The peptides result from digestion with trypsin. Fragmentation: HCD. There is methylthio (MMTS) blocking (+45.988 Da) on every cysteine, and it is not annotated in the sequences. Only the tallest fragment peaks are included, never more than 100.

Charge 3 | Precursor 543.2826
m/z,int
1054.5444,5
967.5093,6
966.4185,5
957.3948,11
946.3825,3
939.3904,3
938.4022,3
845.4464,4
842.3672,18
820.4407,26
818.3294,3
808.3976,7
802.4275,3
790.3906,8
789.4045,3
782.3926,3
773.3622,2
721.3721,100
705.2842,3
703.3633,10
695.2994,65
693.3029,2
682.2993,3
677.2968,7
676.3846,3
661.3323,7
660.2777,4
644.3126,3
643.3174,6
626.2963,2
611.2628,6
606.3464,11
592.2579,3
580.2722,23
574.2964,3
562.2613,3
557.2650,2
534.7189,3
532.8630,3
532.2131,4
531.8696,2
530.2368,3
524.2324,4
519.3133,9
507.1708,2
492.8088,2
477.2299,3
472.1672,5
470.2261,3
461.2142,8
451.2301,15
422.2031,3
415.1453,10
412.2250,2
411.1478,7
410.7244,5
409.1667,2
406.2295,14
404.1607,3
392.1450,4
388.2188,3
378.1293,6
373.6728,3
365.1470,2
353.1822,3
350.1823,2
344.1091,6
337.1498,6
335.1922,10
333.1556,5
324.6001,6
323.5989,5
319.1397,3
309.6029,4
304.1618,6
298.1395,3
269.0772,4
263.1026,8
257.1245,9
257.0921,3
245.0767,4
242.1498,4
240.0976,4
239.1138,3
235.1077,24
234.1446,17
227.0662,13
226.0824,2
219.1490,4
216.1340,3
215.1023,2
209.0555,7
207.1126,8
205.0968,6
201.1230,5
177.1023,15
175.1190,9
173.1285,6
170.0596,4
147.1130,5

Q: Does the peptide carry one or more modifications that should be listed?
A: Yes. Present: deamidation on N9.

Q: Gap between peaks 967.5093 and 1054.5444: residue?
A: The gap comes to 87.0351. The residue that fits is serine (S), residue mass 87.0320.

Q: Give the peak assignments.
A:
147.11,y1+ +K
234.14,y2+ +S
335.19,y3+ +T
406.23,y4+ +A
519.31,y5+ +I
606.35,y6+ +S
721.37,y7+ +N(+0.98)
820.44,y8+ +V
410.72,y8++
967.51,y9+ +F
1054.54,y10+ +S
205.10,b2+ +GF
333.16,b3+ +Q
461.21,b4+ +Q
574.30,b5+ +I
661.33,b6+ +S
808.40,b7+ +F
216.13,y2-H2O+
388.22,y4-H2O+
703.36,y7-H2O+
802.43,y8-H2O+
643.32,b6-H2O+
790.39,b7-H2O+
177.10,a2+
173.13,int(IS-CO)
201.12,int(IS)
207.11,int(SF-CO)
215.10,int(VN(+0.98))
235.11,int(SF)
242.15,int(QI)
257.12,int(QQ)

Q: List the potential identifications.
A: GFQQISFVN(+0.98)SIATSK
Match confidence: firm

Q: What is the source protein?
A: DNA topoisomerase 2-alpha (Top2a, Q01320), residues 306 to 320.

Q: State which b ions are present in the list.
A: b2, b3, b4, b5, b6 and b7.